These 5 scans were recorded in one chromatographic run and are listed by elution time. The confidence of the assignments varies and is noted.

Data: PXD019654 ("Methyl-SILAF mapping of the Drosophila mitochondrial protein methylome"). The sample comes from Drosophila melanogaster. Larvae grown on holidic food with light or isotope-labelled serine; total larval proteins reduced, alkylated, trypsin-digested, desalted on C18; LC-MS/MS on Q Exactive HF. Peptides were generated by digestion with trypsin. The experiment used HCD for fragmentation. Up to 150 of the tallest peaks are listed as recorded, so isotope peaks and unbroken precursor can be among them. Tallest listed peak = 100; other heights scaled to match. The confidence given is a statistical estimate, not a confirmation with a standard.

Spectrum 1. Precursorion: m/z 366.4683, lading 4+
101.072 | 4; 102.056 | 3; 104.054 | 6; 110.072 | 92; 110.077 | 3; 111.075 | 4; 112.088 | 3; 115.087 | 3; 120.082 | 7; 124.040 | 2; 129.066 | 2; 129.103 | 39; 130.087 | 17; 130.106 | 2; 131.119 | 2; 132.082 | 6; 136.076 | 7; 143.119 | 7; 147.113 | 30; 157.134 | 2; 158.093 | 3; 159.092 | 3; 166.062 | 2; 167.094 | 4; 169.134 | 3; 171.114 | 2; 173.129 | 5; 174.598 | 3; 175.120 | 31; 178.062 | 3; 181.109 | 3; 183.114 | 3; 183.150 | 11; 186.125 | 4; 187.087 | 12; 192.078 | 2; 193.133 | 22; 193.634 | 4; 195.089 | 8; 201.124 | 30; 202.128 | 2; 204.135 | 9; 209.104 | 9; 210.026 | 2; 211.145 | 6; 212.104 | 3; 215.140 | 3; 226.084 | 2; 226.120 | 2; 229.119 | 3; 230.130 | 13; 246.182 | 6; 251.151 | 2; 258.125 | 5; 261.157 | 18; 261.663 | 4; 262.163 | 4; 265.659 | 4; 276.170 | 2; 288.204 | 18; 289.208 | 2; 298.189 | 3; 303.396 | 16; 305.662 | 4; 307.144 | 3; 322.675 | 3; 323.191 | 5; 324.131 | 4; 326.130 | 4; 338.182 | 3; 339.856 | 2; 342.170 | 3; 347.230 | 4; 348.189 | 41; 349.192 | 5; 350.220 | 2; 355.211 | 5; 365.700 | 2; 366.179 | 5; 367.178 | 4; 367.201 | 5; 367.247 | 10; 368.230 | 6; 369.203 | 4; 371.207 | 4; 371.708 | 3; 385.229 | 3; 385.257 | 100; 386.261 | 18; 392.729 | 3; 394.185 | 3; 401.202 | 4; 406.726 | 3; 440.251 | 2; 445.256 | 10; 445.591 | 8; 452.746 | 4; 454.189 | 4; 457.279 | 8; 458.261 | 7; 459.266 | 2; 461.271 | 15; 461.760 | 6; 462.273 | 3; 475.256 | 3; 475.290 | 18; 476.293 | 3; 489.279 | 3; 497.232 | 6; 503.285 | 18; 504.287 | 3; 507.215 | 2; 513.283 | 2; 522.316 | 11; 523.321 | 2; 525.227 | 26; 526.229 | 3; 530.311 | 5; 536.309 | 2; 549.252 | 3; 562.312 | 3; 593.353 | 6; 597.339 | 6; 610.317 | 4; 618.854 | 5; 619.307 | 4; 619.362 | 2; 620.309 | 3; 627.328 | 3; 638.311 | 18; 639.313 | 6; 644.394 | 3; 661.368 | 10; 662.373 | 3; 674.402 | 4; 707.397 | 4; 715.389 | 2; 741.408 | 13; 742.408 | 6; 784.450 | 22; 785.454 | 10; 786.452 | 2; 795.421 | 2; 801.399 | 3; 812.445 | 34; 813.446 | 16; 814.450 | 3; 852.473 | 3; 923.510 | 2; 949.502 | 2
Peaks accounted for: 110.072 imm. H; 111.075 imm. H 13C; 112.088 imm. R-NH3; 136.076 imm. Y; 158.093 y1-NH3; 175.120 y1; 193.133 y3++; 193.634 y3++ 13C; 261.663 y4++; 262.163 y4++ 13C; 288.204 y2; 289.208 y2 13C; 367.247 y3-H2O; 368.230 y3-NH3; 385.257 y3; 386.261 y3 13C; 445.256 y11+++; 445.591 y11+++ 13C; 522.316 y4; 523.321 y4 13C; 530.311 PLRY internal; 562.312 y9++; 593.353 y5; 618.854 y10++; 619.362 y10++ 13C; 707.397 y6; 741.408 PLRYPN internal; 742.408 PLRYPN internal 13C; 852.473 b7-NH3; 923.510 b8-NH3
Sequence: KPLRYPNAHPIR with an M+1 precursor, 99%
Modifications: none
Cleavages seen: 9 of 11
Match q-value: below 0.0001

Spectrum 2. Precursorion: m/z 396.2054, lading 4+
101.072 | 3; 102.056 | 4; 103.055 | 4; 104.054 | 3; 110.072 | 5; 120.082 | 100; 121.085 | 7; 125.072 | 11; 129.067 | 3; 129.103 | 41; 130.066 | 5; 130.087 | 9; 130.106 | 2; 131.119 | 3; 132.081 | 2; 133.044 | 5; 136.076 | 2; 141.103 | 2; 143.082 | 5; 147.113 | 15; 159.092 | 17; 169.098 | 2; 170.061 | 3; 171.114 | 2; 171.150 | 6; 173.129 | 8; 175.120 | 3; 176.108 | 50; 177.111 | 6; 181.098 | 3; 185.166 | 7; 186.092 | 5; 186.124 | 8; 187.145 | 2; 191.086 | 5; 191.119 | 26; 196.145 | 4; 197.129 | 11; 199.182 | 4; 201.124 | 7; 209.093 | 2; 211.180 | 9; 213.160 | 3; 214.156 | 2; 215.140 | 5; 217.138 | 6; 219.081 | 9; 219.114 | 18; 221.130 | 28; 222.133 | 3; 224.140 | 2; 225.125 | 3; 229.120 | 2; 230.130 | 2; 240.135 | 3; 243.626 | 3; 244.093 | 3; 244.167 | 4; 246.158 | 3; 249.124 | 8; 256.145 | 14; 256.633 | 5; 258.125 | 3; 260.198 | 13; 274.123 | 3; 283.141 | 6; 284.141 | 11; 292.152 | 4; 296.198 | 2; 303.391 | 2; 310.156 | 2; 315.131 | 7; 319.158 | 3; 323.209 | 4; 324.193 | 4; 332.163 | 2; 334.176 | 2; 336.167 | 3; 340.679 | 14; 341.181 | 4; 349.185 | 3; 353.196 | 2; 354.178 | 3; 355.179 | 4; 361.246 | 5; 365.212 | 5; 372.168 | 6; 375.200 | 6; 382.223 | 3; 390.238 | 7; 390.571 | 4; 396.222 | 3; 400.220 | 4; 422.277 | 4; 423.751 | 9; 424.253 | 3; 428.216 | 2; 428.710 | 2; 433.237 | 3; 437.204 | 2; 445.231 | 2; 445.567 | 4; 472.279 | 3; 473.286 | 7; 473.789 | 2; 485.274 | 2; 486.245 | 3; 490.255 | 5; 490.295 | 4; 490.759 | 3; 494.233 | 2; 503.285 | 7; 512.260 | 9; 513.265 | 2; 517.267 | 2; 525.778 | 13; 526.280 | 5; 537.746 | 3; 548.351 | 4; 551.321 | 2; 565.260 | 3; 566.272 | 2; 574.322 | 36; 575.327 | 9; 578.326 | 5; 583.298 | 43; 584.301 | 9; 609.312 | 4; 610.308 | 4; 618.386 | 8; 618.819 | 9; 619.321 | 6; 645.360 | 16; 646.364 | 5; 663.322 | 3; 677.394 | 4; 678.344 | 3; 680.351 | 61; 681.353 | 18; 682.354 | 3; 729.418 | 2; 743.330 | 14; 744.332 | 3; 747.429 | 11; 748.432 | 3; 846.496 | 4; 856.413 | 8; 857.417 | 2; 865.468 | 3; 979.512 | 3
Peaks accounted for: no assignments
Sequence: no confident match

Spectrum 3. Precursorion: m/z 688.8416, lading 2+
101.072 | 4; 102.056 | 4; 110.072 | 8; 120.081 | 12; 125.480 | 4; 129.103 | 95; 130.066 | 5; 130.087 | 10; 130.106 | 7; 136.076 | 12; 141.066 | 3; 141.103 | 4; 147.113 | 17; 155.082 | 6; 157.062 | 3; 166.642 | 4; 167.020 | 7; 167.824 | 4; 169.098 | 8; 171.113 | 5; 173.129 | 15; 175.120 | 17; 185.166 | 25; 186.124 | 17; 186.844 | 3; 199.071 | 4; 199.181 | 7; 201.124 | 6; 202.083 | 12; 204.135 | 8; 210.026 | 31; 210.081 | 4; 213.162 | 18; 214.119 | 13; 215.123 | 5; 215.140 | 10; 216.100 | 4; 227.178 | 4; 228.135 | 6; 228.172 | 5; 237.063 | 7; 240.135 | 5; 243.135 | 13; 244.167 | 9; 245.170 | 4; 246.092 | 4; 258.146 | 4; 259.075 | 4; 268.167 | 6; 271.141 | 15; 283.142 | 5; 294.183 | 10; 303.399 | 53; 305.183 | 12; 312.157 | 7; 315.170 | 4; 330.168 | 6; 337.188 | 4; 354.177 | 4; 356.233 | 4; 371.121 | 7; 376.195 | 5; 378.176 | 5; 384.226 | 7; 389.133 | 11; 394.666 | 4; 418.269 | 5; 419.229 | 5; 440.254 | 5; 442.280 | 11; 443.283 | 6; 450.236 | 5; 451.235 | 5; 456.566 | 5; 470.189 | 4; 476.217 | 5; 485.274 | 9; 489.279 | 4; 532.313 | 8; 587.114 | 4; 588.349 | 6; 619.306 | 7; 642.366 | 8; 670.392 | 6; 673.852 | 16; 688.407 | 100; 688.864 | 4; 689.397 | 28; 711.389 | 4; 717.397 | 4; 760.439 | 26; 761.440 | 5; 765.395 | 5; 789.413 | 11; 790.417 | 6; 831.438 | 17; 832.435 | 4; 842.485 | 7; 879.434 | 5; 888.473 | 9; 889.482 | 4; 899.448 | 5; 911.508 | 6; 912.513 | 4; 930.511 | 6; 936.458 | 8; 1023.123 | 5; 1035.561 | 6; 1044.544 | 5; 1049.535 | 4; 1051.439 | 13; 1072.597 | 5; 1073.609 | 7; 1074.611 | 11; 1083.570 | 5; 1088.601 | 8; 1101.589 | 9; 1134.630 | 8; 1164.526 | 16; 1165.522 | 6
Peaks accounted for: 102.056 imm. E; 175.120 y1; 202.083 b2; 376.195 y3; 489.279 y4; 588.349 y5; 717.397 y6; 831.438 y7; 832.435 y7 13C; 930.511 y8; 1044.544 y9
Sequence: SNMNVNEVISNR, 90%
Modifications: none
Cleavages seen: 9 of 11
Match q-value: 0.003
Termini: one end was not made by the enzyme

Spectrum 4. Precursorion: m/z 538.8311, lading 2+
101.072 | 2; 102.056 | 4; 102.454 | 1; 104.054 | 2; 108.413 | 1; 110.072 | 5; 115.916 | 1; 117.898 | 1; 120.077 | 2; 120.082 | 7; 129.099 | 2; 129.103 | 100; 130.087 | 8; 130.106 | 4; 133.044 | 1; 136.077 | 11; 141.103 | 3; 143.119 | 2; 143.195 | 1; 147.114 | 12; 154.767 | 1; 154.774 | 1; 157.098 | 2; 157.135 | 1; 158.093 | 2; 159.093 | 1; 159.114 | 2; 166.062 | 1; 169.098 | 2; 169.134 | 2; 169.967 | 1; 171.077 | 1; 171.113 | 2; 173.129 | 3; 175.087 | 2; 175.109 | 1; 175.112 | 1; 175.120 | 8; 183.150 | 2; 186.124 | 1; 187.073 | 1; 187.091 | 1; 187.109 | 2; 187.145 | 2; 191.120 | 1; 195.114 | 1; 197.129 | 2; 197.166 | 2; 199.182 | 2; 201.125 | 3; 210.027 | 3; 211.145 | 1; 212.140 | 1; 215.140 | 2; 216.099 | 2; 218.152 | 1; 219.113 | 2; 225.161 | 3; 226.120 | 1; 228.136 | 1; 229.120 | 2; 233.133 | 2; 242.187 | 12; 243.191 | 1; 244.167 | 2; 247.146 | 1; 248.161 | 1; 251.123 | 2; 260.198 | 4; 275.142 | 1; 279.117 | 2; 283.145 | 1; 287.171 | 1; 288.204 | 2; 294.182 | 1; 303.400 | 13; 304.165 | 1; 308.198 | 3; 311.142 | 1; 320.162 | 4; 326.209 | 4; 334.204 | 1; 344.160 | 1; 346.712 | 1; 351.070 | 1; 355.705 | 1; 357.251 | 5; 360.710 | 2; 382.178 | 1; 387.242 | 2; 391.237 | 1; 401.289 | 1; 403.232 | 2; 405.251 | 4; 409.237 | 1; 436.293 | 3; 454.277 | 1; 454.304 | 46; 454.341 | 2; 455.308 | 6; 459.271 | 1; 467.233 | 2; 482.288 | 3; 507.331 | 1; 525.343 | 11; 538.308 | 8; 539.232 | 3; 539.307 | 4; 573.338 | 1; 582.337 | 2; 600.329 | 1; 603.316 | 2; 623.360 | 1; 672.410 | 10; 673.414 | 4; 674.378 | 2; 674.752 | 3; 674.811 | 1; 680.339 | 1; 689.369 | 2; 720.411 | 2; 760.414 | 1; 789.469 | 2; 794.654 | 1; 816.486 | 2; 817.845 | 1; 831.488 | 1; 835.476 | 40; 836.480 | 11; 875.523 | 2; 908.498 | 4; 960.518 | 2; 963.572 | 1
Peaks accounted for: 120.082 imm. F; 129.103 y1-H2O; 130.087 y1-NH3; 130.106 y1-H2O 13C; 136.077 imm. Y; 141.103 AP-CO internal; 147.114 y1; 169.098 AP internal; 183.150 PI-CO internal; 191.120 FA-CO internal; 195.114 PP internal; 211.145 PI internal; 219.113 FA internal; 225.161 b2-NH3; 242.187 b2; 243.191 b2 13C; 260.198 y2; 283.145 YF-CO internal; 308.198 PPI internal; 311.142 YF internal; 357.251 y3; 360.710 b6++; 382.178 YFA internal; 387.242 b3-H2O; 405.251 b3; 409.237 b7++; 436.293 y4-H2O; 454.304 y4; 455.308 y4 13C; 482.288 y8++; 525.343 y5; 623.360 b5; 672.410 y6; 673.414 y6 13C; 720.411 b6; 835.476 y7; 836.480 y7 13C; 963.572 y8
Sequence: LKYFAPPIK, 99%
Modifications: none
Cleavages seen: 8 of 8
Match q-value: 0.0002
Termini: one end was not made by the enzyme

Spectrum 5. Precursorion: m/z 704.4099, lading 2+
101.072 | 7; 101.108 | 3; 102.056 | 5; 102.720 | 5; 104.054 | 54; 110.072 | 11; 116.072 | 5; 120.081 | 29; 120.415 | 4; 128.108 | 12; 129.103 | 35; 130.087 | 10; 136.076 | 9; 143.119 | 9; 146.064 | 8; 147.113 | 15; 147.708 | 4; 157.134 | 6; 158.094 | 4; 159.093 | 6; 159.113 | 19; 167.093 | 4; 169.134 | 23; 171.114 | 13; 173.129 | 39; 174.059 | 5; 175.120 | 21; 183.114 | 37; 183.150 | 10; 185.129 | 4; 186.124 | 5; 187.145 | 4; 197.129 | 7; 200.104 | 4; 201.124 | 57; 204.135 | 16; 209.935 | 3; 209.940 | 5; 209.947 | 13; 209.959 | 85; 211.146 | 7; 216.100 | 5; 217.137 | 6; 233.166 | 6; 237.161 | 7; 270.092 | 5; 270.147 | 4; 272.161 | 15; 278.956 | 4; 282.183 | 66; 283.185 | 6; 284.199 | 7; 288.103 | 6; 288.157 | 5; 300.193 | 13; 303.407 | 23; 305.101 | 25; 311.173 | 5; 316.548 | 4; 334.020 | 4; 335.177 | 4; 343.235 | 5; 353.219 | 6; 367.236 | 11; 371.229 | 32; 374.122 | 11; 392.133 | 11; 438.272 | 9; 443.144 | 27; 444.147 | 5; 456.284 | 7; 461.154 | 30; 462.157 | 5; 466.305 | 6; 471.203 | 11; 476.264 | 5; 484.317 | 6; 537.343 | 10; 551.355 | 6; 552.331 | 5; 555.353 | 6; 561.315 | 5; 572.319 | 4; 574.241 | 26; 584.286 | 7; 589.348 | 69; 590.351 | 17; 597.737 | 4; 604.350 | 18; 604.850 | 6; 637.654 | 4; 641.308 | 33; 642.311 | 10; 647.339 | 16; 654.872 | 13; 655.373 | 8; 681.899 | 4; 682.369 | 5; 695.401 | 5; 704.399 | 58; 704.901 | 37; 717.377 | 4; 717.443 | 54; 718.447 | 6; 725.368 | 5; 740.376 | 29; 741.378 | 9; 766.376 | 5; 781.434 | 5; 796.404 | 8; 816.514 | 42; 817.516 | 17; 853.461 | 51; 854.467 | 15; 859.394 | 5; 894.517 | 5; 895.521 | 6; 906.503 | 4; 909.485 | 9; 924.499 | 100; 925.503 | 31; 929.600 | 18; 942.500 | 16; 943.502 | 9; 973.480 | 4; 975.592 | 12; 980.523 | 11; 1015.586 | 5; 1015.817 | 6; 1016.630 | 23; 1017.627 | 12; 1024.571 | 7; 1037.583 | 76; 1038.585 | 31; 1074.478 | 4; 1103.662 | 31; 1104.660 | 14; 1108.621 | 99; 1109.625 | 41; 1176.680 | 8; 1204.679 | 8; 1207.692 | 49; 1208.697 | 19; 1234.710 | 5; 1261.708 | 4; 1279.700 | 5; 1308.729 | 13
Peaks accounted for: no assignments
Sequence: no confident match